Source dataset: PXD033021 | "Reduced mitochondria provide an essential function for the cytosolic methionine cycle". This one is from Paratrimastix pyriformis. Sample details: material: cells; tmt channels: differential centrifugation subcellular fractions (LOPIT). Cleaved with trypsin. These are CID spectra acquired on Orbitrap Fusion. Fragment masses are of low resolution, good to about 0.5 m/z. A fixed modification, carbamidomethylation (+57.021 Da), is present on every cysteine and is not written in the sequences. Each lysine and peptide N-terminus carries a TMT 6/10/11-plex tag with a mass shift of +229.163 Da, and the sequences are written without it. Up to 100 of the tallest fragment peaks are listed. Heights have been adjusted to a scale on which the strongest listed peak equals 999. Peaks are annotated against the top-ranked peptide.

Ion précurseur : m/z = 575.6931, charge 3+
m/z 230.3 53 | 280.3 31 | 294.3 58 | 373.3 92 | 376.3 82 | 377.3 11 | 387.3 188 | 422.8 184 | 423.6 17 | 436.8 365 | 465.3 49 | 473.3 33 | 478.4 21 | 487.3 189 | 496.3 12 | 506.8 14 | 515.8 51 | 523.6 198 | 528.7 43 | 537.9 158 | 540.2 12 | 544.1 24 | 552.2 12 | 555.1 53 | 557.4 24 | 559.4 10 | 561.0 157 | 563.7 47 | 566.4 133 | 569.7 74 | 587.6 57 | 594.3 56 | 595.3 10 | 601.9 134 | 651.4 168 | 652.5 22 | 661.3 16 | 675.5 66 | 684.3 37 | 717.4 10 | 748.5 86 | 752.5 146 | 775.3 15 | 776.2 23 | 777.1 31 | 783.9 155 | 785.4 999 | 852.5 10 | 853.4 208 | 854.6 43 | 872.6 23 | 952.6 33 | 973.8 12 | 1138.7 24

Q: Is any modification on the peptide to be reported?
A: None.

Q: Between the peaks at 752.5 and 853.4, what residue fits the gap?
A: Gap 100.9: threonine (T), residue mass 101.0.

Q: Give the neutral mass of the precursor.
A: The value is 1724.057 Da, the product of (m/z − 1.00728) and 3.

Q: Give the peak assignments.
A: 376.3 [y1], 523.6 [y2], 594.3 [y3], 651.4 [y4], 752.5 [y5], 853.4 [y6], 952.6 [y7], 1138.7 [y8], 587.6 [b1], 294.3 [b1++], 387.3 [b2++], 872.6 [b3], 436.8 [b3++], 487.3 [b4++], 537.9 [b5++], 566.4 [b6++], 601.9 [b7++], 675.5 [b8++], 561.0 [y8-H2O++], 478.4 [b4-H2O++], 557.4 [b6-H2O++], 377.3 [y1 isotope], 595.3 [y3 isotope], 652.5 [y4 isotope]

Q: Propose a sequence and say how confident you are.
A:
- KWVTTGAFK (prob. 99%)

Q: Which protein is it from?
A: YgeY family selenium metabolism-linked hydrolase (PAPYR_7431, A0ABQ8UGZ3), residues 460 to 468.

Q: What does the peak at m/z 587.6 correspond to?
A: That's b1 at m/z 587.6, in other words the first residue (K), charge 1+.